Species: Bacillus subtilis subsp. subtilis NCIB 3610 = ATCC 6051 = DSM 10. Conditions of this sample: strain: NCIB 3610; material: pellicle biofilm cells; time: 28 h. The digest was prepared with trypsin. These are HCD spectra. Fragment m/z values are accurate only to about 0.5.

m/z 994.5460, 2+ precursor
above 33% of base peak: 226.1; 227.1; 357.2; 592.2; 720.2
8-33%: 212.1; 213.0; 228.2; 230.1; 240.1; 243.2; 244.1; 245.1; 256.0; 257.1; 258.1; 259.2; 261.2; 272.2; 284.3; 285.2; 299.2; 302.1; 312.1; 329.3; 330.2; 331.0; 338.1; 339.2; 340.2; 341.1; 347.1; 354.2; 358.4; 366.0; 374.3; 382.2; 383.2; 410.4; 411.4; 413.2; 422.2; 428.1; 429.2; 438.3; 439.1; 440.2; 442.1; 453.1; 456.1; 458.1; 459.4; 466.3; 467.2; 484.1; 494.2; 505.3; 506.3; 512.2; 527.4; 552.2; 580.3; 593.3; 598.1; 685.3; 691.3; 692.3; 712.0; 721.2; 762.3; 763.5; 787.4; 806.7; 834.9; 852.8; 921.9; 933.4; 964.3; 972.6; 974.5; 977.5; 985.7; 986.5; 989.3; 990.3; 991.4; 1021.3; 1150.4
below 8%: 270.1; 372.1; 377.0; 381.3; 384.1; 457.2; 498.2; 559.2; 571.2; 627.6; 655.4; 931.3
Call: GSVLVTGATGGVGGIAVSMLNK [secure]
Mods: none
Formula: C85H150N24O28S
Theoretical neutral mass: 1987.0772 Da
Intensity explained: 21%
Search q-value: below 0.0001
From protein: Putative quinone oxidoreductase YhfP (yhfP, O07615)
Protein positions: 152-173
Organism: Bacillus subtilis
Precursor neutral mass: 1987.077 Da
Residues the ladder does not order: G1-V3, T6-A8, T9-V12, G13-I15, N21-K22
Peak assignments: 226.1 = b(3)-H2O, 357.2 = b(4), 592.2 = y(5), 244.1 = b(3), 261.2 = y(2), 989.3 = y(10), 985.7 = precursor-H2O++, 456.1 = b(5), 691.3 = y(6), 685.3 = b(8), 374.3 = y(3), 762.3 = y(7), 438.3 = b(5)-H2O, 243.2 = y(2)-H2O, 505.3 = y(4)